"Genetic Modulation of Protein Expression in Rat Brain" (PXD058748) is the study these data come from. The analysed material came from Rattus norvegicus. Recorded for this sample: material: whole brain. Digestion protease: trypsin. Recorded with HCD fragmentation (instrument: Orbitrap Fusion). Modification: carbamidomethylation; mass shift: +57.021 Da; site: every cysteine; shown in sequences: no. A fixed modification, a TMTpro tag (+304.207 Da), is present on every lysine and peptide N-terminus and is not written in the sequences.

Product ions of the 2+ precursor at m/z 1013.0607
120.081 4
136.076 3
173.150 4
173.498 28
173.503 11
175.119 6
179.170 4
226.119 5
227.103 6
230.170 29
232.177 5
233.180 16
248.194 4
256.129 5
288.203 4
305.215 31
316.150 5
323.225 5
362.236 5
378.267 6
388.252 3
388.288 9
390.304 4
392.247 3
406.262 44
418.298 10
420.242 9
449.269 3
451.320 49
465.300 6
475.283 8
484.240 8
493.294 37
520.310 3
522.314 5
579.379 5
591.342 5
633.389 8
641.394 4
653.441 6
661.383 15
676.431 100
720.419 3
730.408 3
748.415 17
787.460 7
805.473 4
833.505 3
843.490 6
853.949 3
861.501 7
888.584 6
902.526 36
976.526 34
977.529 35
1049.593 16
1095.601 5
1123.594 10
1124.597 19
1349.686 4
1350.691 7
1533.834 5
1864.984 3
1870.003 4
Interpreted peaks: [(451.32, "y_1"), (579.38, "y_2"), (676.43, "y_3"), (805.47, "y_4"), (902.53, "y_5"), (1049.59, "y_6"), (406.26, "b_1"), (493.29, "b_2"), (661.38, "b_4"), (748.42, "b_5"), (861.50, "b_6"), (976.53, "b_7"), (1123.59, "b_8"), (1349.69, "b_10"), (787.46, "y_4-H2O"), (475.28, "b_2-H2O"), (730.41, "b_5-H2O"), (843.49, "b_6-H2O"), (378.27, "a_1"), (465.30, "a_2"), (633.39, "a_4"), (720.42, "a_5"), (833.51, "a_6"), (1095.60, "a_8"), (226.12, "int(PQ)"), (227.10, "int(PE)"), (256.13, "int(SPA)"), (316.15, "int(SLD)"), (484.24, "int(PASLD)"), (120.08, "immonium F"), (305.22, "tag ion"), (977.53, "b_7 iso1")]
Proposed peptide: TSPASLDFPEPQK 99%
Modifications: only the fixed ones; Formula: C79[13C]14H147N17[15N]4O28; Precursor mass error: -0.3 ppm; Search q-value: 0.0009; Organism: Rattus norvegicus; Observed mass: 2024.107 Da; Residues whose order the peaks leave open: P3-A4